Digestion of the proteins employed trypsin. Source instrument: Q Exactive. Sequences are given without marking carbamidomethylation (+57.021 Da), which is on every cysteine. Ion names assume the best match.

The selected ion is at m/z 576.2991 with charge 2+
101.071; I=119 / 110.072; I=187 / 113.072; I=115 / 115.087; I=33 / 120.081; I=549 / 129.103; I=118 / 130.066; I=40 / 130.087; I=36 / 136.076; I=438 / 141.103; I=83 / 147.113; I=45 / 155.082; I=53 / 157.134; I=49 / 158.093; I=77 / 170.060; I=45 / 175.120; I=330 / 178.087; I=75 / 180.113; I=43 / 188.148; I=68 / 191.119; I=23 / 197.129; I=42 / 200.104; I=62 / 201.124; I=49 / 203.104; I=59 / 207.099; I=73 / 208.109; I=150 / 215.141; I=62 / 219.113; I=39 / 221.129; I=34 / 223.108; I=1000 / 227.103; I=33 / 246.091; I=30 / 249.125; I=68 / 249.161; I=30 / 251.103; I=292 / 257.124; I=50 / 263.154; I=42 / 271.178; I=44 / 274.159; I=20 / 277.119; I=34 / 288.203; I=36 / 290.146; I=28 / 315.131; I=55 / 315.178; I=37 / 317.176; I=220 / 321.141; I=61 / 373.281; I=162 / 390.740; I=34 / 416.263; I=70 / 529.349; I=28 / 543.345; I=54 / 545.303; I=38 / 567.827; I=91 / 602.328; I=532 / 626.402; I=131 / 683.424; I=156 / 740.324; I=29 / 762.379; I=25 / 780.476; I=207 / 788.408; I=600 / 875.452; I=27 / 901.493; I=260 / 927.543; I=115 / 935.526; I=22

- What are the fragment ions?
  y1 +R (175.120); y2 +I (288.203); y3 +Q (416.263); y4 +E (545.303); y5 +G (602.328); y6 +W (788.408); y7 +L (901.493); b2 +SY (251.103); y1-17 (158.093); y2-17 (271.178); a2 (223.108); int GEQ (315.131); immonium Q (101.071); immonium Y (136.076)

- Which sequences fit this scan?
  SYLWGEQIR 0.99
Probably co-isolated: QPFPGPGLAIR, 2+, precursor 576.83. Ions: y5 (529.349); y6 (626.402); y7 (683.424); y8 (780.476); y9 (927.543)